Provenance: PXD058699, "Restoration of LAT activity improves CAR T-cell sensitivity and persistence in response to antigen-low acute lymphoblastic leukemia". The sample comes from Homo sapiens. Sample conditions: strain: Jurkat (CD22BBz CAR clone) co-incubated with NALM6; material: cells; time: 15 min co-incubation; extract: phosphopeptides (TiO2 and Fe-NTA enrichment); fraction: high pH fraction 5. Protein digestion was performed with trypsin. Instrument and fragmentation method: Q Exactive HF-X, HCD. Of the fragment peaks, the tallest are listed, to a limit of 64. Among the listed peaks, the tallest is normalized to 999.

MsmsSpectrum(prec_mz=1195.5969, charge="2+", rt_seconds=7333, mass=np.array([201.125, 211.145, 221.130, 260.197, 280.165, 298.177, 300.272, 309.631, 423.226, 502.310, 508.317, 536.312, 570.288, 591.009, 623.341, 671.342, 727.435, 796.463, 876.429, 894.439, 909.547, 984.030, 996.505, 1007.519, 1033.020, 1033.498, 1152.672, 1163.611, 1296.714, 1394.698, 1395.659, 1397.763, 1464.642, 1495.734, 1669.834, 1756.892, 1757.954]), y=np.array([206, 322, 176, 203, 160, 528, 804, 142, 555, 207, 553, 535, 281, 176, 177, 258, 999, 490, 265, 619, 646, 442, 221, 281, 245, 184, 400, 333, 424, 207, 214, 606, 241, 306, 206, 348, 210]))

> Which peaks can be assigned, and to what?
260.20 (y_2) | 727.44 (y_6) | 894.44 (y_7) | 1007.52 (y_8) | 1163.61 (y_10) | 1394.70 (y_13) | 1495.73 (y_14) | 1033.02 (y_20(2+)) | 423.23 (b_4) | 536.31 (b_5) | 623.34 (b_6) | 996.51 (b_10) | 796.46 (y_7-H3PO4) | 876.43 (y_7-H2O) | 909.55 (y_8-H3PO4) | 1152.67 (y_11-H3PO4) | 1296.71 (y_13-H3PO4) | 1397.76 (y_14-H3PO4) | 1756.89 (y_18-H3PO4) | 984.03 (y_20-H3PO4(2+)) | 298.18 (a_3) | 508.32 (a_5) | 201.13 (internal IS) | 211.15 (internal LP) | 570.29 (internal PISGSQ)

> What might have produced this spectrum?
(pyro)-QTLPISGSQTGSSGVIS(ph)PQELLK, very strong

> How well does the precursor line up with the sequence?
Calc. m/z 1195.5962, error +0.6 ppm.

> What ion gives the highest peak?
The ion observed at m/z 727.435 is y_6. It represents the last 6 residues (PQELLK), charge 1+.

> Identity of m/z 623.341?
The peak at m/z 623.341 belongs to b_6, i.e. the first 6 residues (QTLPIS), charge 1+.